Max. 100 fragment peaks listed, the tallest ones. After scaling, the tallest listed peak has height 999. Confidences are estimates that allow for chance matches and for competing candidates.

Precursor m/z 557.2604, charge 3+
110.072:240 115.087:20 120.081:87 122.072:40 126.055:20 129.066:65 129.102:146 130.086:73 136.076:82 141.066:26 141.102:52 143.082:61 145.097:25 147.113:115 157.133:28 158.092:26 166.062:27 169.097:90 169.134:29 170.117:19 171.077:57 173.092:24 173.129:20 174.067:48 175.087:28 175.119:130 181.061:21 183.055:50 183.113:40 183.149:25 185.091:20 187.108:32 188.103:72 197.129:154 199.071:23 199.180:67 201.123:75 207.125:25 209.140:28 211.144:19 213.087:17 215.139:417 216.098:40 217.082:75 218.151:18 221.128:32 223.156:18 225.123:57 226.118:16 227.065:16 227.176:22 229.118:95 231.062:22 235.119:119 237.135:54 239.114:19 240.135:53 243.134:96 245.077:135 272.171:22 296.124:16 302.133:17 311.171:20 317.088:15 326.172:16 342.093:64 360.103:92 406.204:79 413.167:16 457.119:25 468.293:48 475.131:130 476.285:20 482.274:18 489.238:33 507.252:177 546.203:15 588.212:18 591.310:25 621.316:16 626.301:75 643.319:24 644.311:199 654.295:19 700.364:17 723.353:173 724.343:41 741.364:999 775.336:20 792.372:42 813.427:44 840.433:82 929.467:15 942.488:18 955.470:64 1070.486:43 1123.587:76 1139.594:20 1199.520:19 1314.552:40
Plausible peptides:
- ELLDEDDVPHTGSSR [0.99]
Formula: C68H108N20O29
Protein match: Cyclin-H (LOC118277920, A0A2H1WI10)
Species: Spodoptera frugiperda
Order taken from the database: E1-L2, G12-S14
Peak annotations:
| m/z | ion |
|---|---|
| 175.119 | y1 |
| 406.204 | y4 |
| 507.252 | y5 |
| 644.311 | y6 |
| 741.364 | y7 |
| 840.433 | y8 |
| 1070.486 | y10 |
| 1199.520 | y11 |
| 1314.552 | y12 |
| 243.134 | b2 |
| 158.092 | y1-NH3 |
| 489.238 | y5-H2O |
| 626.301 | y6-H2O |
| 723.353 | y7-H2O |
| 724.343 | y7-NH3 |
| 225.123 | b2-H2O |
| 215.139 | a2 |
| 169.134 | int VP-CO |
| 197.129 | int VP |
| 199.180 | int LL-CO |
| 201.123 | int LD-CO |
| 207.125 | int PH-CO |
| 217.082 | int DE-CO |
| 227.065 | int DE-H2O |
| 227.176 | int LL |
| 229.118 | int LD |
| 231.062 | int DD |
| 235.119 | int PH |
| 239.114 | int HT |
| 245.077 | int DE |
| 342.093 | int DED-H2O |
| 360.103 | int DED |
| 475.131 | int DEDD |
| 110.072 | immonium H |

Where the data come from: The study's record names Spodoptera frugiperda and Trichoplusia ni. Digestion enzyme: trypsin. Fragment m/z values are singly charged equivalents where a charge could be assigned, and as recorded otherwise.